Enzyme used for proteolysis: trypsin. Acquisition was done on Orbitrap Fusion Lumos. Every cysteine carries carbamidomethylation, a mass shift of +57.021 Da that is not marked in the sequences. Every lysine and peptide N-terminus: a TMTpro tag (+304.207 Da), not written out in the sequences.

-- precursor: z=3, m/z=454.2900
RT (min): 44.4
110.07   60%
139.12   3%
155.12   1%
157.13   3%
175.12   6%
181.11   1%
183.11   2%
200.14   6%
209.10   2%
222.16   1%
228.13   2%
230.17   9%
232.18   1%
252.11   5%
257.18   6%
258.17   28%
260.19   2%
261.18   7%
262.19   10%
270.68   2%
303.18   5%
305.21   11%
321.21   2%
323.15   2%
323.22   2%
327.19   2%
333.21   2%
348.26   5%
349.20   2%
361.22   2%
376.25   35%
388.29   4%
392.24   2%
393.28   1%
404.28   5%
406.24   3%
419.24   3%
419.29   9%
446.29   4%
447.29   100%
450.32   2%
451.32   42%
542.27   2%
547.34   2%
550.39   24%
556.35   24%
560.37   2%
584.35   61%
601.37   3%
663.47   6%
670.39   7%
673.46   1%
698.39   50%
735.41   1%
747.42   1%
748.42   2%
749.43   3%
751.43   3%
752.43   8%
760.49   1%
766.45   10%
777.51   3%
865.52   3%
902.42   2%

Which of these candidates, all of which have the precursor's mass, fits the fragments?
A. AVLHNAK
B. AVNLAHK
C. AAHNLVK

Pick C, AAHNLVK. The b and y ion matches total 2 for A, 2 for B and 9 for C.

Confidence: 99%
Interpreted peaks: imm H (110.07), internal AH-CO (181.11), internal NL-CO (200.14), internal AH (209.10), internal NL (228.13), internal HN (252.11), whole tag (305.21), internal AHN (323.15), a1+ (348.26), b1+ (376.25), b5++ (406.24), a2+ (419.29), b2+ (447.29), y1+ (451.32), y2+ (550.39), a3+ (556.35), b3+ (584.35), y3+ (663.47), a4+ (670.39), b4+ (698.39), y4-NH3+ (760.49), y4+ (777.51)